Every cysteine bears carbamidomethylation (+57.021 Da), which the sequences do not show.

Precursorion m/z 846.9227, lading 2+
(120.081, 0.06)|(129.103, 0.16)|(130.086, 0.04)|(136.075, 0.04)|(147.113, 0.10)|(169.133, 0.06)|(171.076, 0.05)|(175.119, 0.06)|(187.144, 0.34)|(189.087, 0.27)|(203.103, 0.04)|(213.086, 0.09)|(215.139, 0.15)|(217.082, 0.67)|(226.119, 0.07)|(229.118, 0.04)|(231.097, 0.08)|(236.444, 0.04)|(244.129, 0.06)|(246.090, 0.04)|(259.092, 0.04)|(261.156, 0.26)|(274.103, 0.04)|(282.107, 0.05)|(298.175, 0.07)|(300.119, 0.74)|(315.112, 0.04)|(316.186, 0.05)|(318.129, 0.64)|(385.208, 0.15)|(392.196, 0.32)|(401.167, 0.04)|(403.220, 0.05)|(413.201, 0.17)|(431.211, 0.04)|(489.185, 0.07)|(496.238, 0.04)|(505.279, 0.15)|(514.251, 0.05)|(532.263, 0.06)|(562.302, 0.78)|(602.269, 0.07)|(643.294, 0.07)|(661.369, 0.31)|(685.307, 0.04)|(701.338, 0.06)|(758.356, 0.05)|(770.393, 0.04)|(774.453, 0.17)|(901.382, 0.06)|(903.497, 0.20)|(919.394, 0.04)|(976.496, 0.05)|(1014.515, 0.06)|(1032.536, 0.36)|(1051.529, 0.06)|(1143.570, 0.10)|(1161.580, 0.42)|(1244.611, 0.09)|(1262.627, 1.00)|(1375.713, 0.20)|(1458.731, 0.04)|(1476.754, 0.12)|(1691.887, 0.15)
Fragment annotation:
| m/z | ion |
|---|---|
| 147.113 | y1 +K |
| 261.156 | y2 +N |
| 392.196 | y3 +M |
| 505.279 | y4 +L |
| 562.302 | y5 +G |
| 661.369 | y6 +V |
| 774.453 | y7 +L |
| 903.497 | y8 +E |
| 1032.536 | y9 +E |
| 1161.580 | y10 +E |
| 1262.627 | y11 +T |
| 1375.713 | y12 +I |
| 1476.754 | y13 +T |
| 217.082 | b2 +SE |
| 318.129 | b3 +T |
| 431.211 | b4 +I |
| 532.263 | b5 +T |
| 919.394 | b8 +EEE |
| 129.103 | y1-18 |
| 130.086 | y1-17 |
| 244.129 | y2-17 |
| 1143.570 | y10-18 |
| 1244.611 | y11-18 |
| 300.119 | b3-18 |
| 413.201 | b4-18 |
| 514.251 | b5-18 |
| 643.294 | b6-18 |
| 901.382 | b8-18 |
| 189.087 | a2 |
| 403.220 | a4 |
| 187.144 | int(TI-28) |
| 203.103 | int(ET-28) |
| 213.086 | int(ET-18) |
| 215.139 | int(TI) |
| 231.097 | int(ET) |
| 246.090 | int(MN) |
| 259.092 | int(EE) |
| 298.175 | int(TIT-18) |
| 316.186 | int(TIT) |
| 489.185 | int(TEEE) |
Top hit: SETITEEELVGLMNK
Match confidence: 99%
Runners-up: none close
Elemental formula: C71H121N17O28S; Precursor mass error: +1.2 ppm; Bond coverage: 13 of 14; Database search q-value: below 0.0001

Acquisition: Taxon: Rattus norvegicus. Protein cleavage by trypsin. Spectrometer: Q Exactive.